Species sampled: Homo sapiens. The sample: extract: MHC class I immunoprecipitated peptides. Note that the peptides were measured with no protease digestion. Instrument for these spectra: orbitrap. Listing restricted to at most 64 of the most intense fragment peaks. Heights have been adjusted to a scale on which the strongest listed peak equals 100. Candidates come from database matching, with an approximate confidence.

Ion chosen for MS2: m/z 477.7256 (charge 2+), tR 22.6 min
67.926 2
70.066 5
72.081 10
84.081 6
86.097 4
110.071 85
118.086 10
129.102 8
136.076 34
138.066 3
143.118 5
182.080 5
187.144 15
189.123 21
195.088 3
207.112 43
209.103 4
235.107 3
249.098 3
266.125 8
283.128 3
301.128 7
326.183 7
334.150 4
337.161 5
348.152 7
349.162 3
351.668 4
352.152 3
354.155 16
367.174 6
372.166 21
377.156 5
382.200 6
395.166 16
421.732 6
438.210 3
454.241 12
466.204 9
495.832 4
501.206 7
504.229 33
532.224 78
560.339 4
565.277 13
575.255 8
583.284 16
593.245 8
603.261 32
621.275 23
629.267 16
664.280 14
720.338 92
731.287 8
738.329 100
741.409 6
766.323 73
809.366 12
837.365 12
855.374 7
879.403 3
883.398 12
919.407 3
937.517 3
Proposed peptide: AYHEAGHAV [99%]
Mass error: +1.2 ppm
Protein's organism: Homo sapiens
Neutral mass: 953.437 Da
Annotated peaks:
y1 +V: 118.086
y2 +A: 189.123
y3 +H: 326.183
y5 +AG: 454.241
y6 +E: 583.284
y7 +H: 720.338
y8 +Y: 883.398
b2 +AY: 235.107
b3 +H: 372.166
b4 +E: 501.206
b6 +AG: 629.267
b7 +H: 766.323
b8 +A: 837.365
y6-H2O: 565.277
y7-H2O²⁺: 351.668
b3-H2O: 354.155
a2: 207.112
a7: 738.329
a8: 809.366
int(GH): 195.088
int(HA): 209.103
int(AGH): 266.125
int(YH): 301.128
int(AGHA): 337.161
int(HEAG): 395.166
immonium V: 72.081
immonium H: 110.071
immonium Y: 136.076